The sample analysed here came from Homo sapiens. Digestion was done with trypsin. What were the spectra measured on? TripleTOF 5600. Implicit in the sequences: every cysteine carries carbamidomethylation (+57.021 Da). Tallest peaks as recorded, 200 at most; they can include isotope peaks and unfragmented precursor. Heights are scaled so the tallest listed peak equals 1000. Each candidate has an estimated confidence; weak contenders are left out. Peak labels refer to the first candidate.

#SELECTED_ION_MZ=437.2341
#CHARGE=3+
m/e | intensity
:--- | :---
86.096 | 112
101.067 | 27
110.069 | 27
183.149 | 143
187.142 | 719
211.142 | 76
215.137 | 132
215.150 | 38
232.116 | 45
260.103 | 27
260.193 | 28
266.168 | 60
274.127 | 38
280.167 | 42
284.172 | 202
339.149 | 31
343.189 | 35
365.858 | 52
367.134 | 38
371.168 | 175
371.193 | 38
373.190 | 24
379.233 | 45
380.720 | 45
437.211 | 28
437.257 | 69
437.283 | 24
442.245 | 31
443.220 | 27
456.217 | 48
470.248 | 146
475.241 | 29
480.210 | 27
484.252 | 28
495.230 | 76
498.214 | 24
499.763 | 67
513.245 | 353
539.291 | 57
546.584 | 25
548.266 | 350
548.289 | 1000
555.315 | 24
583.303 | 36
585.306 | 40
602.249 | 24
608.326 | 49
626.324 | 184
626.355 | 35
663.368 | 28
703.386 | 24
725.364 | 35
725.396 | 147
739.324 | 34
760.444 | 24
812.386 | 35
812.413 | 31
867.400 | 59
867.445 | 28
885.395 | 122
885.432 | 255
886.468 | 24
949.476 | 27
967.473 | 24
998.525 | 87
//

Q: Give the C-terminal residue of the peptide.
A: Lysine, symbol K.

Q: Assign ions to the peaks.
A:
| m/z | ion |
|---|---|
| 284.17 | y2 |
| 456.22 | y4 |
| 513.25 | y5 |
| 626.32 | y6 |
| 725.40 | y7 |
| 885.43 | y8 |
| 443.22 | y8^2+ |
| 998.53 | y9 |
| 499.76 | y9^2+ |
| 548.29 | y10^2+ |
| 365.86 | y10^3+ |
| 215.14 | b2 |
| 585.31 | b5 |
| 495.23 | y5-H2O |
| 608.33 | y6-H2O |
| 867.40 | y8-H2O |
| 539.29 | y10-H2O^2+ |
| 187.14 | a2 |
| 373.19 | int LCV |
| 470.25 | int PLCV |
| 86.10 | imm(L/I) |
| 110.07 | imm(H) |

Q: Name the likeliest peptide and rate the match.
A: TLPLCVIGGDHK, 99%